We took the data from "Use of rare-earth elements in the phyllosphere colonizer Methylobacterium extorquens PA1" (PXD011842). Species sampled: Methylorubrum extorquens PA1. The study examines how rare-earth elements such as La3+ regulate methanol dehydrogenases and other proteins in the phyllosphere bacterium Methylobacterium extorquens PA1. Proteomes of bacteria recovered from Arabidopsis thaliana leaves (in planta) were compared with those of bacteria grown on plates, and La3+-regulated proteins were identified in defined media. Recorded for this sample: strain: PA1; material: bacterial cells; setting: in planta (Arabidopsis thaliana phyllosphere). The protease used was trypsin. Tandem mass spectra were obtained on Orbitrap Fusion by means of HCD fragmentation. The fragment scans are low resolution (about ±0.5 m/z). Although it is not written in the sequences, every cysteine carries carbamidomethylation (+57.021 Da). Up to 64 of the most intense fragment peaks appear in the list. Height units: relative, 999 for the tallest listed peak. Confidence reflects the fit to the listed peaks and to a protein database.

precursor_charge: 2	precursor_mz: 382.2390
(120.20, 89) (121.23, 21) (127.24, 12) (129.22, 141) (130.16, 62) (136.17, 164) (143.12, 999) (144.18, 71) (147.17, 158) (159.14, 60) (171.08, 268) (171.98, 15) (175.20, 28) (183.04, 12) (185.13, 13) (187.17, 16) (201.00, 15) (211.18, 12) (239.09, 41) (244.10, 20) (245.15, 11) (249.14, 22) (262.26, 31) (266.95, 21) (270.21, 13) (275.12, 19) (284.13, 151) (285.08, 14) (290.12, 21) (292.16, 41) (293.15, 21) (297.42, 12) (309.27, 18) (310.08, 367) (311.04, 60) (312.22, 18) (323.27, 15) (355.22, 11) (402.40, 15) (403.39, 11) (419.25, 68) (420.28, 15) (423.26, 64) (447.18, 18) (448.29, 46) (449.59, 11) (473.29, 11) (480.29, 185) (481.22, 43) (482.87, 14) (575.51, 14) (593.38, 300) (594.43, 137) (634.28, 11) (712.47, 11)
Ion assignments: 129.22 is y1-18 | 136.17 is imm Y | 143.12 is a2 | 147.17 is y1 | 171.08 is b2 | 284.13 is b3 | 292.16 is y2-18 | 310.08 is y2 | 423.26 is y3 | 480.29 is y4 | 481.22 is y4 iso1 | 593.38 is y5 | 594.43 is y5 iso1
Plausible peptides:
1) AVLGLYK	0.99
Calculated monoisotopic mass: 762.4640 Da
Error: -0.7 ppm
Explained intensity: 74%
Backbone bonds with an ion: 5 of 6
Order not shown by the fragments: A1-V2